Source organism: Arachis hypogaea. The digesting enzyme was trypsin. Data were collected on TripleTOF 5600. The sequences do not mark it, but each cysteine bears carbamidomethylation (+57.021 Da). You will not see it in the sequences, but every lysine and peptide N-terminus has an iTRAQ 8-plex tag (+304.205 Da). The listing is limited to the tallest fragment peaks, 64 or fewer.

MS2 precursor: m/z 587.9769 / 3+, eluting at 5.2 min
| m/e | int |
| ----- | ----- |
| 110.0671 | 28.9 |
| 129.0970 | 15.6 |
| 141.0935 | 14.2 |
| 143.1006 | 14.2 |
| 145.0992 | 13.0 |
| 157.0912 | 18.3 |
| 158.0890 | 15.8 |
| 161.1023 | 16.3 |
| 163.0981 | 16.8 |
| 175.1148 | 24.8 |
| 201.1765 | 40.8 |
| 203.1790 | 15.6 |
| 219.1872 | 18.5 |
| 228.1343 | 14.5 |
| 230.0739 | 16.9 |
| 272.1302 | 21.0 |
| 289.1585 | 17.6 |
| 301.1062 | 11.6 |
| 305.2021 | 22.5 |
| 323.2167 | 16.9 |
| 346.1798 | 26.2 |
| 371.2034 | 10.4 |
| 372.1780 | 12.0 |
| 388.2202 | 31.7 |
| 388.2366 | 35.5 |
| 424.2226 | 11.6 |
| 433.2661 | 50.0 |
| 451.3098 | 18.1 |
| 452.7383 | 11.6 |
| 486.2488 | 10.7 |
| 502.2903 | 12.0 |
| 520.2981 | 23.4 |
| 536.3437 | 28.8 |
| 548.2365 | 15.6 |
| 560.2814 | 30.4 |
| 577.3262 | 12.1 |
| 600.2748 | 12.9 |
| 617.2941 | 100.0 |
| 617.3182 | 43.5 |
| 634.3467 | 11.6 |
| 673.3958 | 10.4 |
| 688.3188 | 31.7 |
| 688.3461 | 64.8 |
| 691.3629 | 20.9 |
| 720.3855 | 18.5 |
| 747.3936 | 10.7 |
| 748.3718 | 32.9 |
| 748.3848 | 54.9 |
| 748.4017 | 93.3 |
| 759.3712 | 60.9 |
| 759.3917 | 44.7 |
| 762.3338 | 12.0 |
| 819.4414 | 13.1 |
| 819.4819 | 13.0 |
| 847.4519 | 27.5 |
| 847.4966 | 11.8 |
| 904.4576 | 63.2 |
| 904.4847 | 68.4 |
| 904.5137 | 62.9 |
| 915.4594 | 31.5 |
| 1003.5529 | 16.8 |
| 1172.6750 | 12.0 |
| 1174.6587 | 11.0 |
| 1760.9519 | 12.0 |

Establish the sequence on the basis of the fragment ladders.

The precursor has m/z 587.9769 and charge 3+, which gives a neutral mass of 1760.909 Da.

Beginning at water plus a proton (19.018), read the y ions from the C-terminus:
y2 289.1585: +270.1407 = a mass that would fit N + R
y3 388.2366: +99.0781 = V
y5 560.2814: +172.0448 = a mass that would fit D + G
y6 617.2941: +57.0127 = G
y7 688.3461: +71.0520 = A
y8 759.3712: +71.0251 = A
y(n) 915.4594: +156.0882 = a mass that would fit R, or G + V
Intact peptide (MH+) less the final y ion: 846.46 = a gap, left open

With a proton (1.007) as the starting point, the b ladder from the N-terminus reads:
b1 433.2661: +432.2588 = Q with the terminal +304.21
b2 520.2981: +87.0320 = S
b3 577.3262: +57.0281 = G
b4 634.3467: +57.0205 = G
b5 691.3629: +57.0162 = G
b6 748.3848: +57.0219 = G
b7 847.4519: +99.0671 = V
b8 904.4847: +57.0328 = G
b9 1003.5529: +99.0682 = V

What the steps support is QSGGGGVGVAAG[gap 172.0448]V[gap 270.1407]; they leave the rest open.

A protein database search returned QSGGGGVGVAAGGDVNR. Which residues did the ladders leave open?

172.0448 = GD (calculated 172.048)
270.1407 = NR (calculated 270.144)
Total: 1760.907 Da calculated, 1760.909 Da from the precursor.

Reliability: near certain
What each peak is: 228.1343 (int(GVA)) | 230.0739 (int(GGD)) | 272.1302 (y2-17) | 289.1585 (y2) | 371.2034 (y3-17) | 388.2366 (y3) | 433.2661 (b1) | 502.2903 (b2-18) | 520.2981 (b2) | 560.2814 (y5) | 577.3262 (b3) | 600.2748 (y6-17) | 617.2941 (y6) | 617.3182 (b4-17) | 634.3467 (b4) | 688.3461 (y7) | 691.3629 (b5) | 720.3855 (a6) | 748.3848 (b6) | 759.3712 (y8) | 847.4519 (b7) | 904.4847 (b8) | 915.4594 (y10) | 1003.5529 (b9)